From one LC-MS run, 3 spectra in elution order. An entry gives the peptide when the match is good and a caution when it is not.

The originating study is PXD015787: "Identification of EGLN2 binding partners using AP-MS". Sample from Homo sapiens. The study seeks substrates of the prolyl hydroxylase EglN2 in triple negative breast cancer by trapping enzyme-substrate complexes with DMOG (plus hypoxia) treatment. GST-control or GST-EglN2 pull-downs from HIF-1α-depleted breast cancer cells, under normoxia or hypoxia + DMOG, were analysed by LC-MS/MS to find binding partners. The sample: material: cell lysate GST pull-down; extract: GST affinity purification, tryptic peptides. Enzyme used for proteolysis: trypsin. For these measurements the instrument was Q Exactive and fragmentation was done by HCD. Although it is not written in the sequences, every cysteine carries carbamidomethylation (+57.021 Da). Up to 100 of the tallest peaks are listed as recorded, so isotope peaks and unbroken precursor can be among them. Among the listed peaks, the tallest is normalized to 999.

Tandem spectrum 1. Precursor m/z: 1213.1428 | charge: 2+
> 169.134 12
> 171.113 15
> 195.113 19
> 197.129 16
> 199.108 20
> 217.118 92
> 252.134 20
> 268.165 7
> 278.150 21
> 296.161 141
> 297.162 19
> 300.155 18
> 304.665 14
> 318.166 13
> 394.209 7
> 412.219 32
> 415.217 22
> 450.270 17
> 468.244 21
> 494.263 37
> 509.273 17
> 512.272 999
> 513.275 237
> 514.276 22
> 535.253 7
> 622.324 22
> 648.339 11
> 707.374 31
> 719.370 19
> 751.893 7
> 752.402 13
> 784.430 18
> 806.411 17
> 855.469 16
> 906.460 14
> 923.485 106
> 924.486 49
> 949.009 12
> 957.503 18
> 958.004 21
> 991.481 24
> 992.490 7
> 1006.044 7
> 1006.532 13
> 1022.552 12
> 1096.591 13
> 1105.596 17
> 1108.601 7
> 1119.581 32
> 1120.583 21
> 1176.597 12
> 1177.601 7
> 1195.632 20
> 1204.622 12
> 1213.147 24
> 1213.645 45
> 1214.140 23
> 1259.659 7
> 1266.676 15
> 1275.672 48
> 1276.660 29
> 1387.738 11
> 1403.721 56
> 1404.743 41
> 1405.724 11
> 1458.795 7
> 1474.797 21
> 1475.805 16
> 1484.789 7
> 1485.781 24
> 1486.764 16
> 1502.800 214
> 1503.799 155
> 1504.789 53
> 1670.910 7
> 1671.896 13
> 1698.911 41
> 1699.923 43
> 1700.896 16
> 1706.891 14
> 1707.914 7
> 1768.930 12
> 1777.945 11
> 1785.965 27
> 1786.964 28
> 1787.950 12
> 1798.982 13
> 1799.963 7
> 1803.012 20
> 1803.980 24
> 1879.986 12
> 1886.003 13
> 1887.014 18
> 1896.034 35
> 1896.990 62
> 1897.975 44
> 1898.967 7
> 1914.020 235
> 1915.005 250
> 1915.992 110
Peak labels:
217.118 → y2 +PT
318.166 → y3 +T
415.217 → y4 +P
512.272 → y5 +P
923.485 → y9
1022.552 → y10 +V
1706.891 → y17
1777.945 → y18 +A
535.253 → b4
648.339 → b5 +L
719.370 → b6 +A
806.411 → b7 +S
991.481 → b9 +GQ
1119.581 → b10 +K
1176.597 → b11 +G
1275.672 → b12 +V
1403.721 → b13 +Q
1502.800 → b14 +V
751.893 → b14^2
1698.911 → b16 +PV
1785.965 → b17 +S
1914.020 → b18 +Q
957.503 → b18^2
1006.044 → b19^2 +P
199.108 → y2-18
300.155 → y3-18
494.263 → y5-18
622.324 → y6-18
906.460 → y9-17
1484.789 → b14-18
1485.781 → b14-17
1768.930 → b17-17
1896.034 → b18-18
1896.990 → b18-17
949.009 → b18-17^2
1096.591 → b21-17^2
1474.797 → a14
1886.003 → a18
1204.622 → prec-17^2
1213.147 → prec^2
169.134 → int VP-28
195.113 → int PP
197.129 → int VP
278.150 → int PPT-18
296.161 → int PPT
412.219 → int PVSQ
509.273 → int PVSQP
297.162 → int PPT+i
513.275 → y5+i
514.276 → y5+2i
924.486 → y9+i
958.004 → b18^2+i
992.490 → b9+i
1120.583 → b10+i
1177.601 → b11+i
1213.645 → prec^2+i
1214.140 → prec^2+2i
1475.805 → a14+i
1503.799 → b14+i
1699.923 → b16+i
1786.964 → b17+i
1887.014 → a18+i
Possible sequences:
1) DKYQLASGQKGVQVPVSQPPTPT: secure, 99%
Modifications: none | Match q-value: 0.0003

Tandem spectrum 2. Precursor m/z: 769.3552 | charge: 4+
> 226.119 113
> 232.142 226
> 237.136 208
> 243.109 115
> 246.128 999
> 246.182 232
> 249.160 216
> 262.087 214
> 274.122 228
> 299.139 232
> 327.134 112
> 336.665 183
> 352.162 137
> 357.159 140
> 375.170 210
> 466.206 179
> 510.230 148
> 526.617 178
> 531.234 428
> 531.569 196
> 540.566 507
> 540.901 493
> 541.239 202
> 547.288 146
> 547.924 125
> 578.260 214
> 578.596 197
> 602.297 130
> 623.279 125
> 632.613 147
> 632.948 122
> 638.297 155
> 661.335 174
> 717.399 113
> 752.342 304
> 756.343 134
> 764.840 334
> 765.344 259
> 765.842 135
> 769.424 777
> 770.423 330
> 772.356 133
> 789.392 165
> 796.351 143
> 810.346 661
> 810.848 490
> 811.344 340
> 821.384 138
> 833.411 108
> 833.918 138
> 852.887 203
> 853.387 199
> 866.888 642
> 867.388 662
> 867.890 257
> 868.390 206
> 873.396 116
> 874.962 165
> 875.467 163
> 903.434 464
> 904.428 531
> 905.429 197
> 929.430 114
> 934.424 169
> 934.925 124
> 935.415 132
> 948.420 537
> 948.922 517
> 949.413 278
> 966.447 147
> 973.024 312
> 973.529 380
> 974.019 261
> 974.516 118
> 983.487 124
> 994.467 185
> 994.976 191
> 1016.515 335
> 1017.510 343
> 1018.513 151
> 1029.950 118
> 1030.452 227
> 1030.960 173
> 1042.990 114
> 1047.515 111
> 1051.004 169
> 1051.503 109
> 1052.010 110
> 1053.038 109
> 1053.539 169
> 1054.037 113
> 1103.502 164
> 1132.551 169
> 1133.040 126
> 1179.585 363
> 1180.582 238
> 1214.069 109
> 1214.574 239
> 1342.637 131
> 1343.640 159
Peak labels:
246.182 → y2 +VK
547.288 → y4 +WD
661.335 → y5 +N
789.392 → y6 +Q
903.434 → y7 +N
1016.515 → y8 +L
1179.585 → y9 +Y
1342.637 → y10 +Y
237.136 → b2 +HV
352.162 → b3 +D
466.206 → b4 +N
810.346 → b14^2
540.566 → b14^3
866.888 → b15^2 +I
578.260 → b15^3
948.420 → b16^2 +Y
632.613 → b16^3
1029.950 → b17^2 +Y
357.159 → int CIT-18
375.170 → int CIT
540.901 → b14^3+i
541.239 → b14^3+2i
578.596 → b15^3+i
632.948 → b16^3+i
810.848 → b14^2+i
811.344 → b14^2+2i
867.388 → b15^2+i
867.890 → b15^2+2i
868.390 → b15^2+3i
948.922 → b16^2+i
1017.510 → y8+i
1018.513 → y8+2i
1030.452 → b17^2+i
1030.960 → b17^2+2i
1180.582 → y9+i
1343.640 → y10+i
Possible sequences:
1) HVDNPHGDGRCITCIYYLNQNWDVK: secure, 99%
Modifications: only the fixed ones | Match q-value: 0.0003

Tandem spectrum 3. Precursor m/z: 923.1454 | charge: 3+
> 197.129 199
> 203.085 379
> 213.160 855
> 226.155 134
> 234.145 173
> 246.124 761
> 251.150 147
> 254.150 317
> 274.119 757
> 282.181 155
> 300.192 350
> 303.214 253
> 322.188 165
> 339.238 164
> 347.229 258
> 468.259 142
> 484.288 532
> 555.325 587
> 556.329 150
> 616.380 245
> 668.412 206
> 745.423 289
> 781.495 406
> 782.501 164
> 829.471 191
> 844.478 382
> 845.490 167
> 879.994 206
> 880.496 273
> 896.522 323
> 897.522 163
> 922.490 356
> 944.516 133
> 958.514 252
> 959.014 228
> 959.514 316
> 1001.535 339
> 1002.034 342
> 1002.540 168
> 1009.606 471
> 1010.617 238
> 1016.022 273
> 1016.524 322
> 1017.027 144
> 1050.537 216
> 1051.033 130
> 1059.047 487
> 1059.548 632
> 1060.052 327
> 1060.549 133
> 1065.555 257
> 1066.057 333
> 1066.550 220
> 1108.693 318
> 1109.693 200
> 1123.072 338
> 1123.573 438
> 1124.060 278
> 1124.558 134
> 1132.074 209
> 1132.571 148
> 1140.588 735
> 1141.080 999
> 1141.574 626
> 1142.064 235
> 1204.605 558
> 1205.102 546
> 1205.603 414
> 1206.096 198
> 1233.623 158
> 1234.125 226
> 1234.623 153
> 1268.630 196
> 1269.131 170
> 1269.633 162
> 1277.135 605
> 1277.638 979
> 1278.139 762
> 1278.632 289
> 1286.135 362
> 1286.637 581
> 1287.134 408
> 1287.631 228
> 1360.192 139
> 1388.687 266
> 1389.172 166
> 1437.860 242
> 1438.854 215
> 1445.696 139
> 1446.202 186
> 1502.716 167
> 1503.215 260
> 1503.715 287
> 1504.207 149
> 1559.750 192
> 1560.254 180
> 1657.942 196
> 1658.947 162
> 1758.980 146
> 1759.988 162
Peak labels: -
Possible sequences: no peptide assigned